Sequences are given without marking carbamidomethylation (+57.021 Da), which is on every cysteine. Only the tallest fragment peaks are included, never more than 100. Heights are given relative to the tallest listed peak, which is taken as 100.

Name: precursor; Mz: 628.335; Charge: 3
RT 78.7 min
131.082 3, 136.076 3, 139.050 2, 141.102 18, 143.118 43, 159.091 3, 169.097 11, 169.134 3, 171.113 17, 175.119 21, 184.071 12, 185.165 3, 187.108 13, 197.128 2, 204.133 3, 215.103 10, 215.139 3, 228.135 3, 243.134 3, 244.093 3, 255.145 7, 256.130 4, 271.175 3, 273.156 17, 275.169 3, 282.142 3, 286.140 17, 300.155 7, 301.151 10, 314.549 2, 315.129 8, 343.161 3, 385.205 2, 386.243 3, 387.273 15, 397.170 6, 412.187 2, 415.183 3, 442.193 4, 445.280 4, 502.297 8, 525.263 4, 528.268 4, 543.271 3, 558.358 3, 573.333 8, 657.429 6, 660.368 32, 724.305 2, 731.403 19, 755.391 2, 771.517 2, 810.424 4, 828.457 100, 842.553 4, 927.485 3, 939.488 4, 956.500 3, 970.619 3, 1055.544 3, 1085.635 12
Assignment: GSGVLEGIDVQPASADVLR
Reliability: very strong, 99%
Close rivals: none close
PTMs: none
Molecular formula: C80H135N23O29
Backbone bonds with an ion: 10 of 18
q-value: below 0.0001
Precursor neutral mass: 1881.983 Da
Order not shown by the fragments: G1-V4, L5-E6, G7-V10, V17-L18
Fragment assignments: PA-CO internal = 141.102; GI-CO internal = 143.118; PA internal = 169.097; GI internal = 171.113; y1 = 175.119; b3-H2O = 184.071; DV-CO internal = 187.108; DV internal = 215.103; LE-CO internal = 215.139; VQ internal = 228.135; LE internal = 243.134; PAS internal = 256.130; y2-NH3 = 271.175; a4 = 273.156; LEG-H2O internal = 282.142; GID internal = 286.140; LEG internal = 300.155; b4 = 301.151; DVQ internal = 343.161; GIDV internal = 385.205; y3 = 387.273; EGID internal = 415.183; PASAD internal = 442.193; y4 = 502.297; b6-H2O = 525.263; b6 = 543.271; y5 = 573.333; y6 = 660.368; y7 = 731.403; y8 = 828.457; b10 = 927.485; y9-NH3 = 939.488; y9 = 956.500; b11 = 1055.544

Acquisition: Material from Microbacterium sp. was analysed. Sample details: strain: HG3. The protease here was trypsin. Instrument of acquisition: Q Exactive HF.